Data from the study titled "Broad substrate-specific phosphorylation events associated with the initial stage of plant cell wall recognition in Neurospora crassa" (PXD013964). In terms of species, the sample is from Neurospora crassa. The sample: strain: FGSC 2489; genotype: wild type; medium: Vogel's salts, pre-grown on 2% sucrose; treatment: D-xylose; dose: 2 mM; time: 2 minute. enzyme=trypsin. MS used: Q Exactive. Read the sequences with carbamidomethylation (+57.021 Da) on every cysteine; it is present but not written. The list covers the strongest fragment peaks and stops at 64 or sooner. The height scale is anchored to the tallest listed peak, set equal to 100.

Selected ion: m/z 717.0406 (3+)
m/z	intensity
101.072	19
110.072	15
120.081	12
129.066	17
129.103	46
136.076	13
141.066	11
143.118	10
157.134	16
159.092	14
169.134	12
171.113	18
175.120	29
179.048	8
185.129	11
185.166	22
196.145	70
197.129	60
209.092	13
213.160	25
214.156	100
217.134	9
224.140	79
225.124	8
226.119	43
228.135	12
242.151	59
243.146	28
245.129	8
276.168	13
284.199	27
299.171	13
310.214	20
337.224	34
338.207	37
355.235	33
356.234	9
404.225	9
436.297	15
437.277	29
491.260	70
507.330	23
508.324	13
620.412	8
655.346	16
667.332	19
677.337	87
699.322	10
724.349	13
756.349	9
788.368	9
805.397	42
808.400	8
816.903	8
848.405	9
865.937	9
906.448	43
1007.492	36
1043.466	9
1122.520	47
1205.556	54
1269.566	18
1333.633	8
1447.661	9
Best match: QLIVAINKM[Oxidation]DTTQWSQTR
Posterior probability: 99%
Runners-up: n/a
PTMs: oxidation on M9; Chemical formula: C92H153N27O30S; Cleavages seen: 15 of 17; Protein match: Elongation factor 1-alpha (tef-1, Q01372); Location: 148-165; Neutral mass: 2148.100 Da; Order taken from the database: Q1-L2, A5-I6
Interpreted peaks:
mz,ion
214.156,a(2)
677.337,y(5)
224.140,b(2)-H2O
491.260,y(4)
242.151,b(2)
1205.556,y(10)-CH4SO
1122.520,y(9)
906.448,y(7)
805.397,y(6)
338.207,b(3)-NH3
1007.492,y(8)
337.224,b(3)-H2O
355.235,b(3)
437.277,b(4)-NH3
175.120,y(1)
243.146,internal NK
284.199,internal IVA
213.160,internal IV
507.330,b(5)-H2O
185.166,internal IV-CO
667.332,y(11)-CH4SO++
101.072,a(1)
1269.566,y(10)
171.113,internal VA
157.134,internal AI-CO
436.297,b(4)-H2O
159.092,imm(W)
299.171,internal AIN
276.168,y(2)
724.349,y(12)-CH4SO++
228.135,internal IN
185.129,internal AI
143.118,internal VA-CO
699.322,y(11)++
788.368,y(6)-NH3
404.225,y(3)
848.405,y(14)++
756.349,y(12)++
620.412,b(6)-H2O
225.124,b(2)-NH3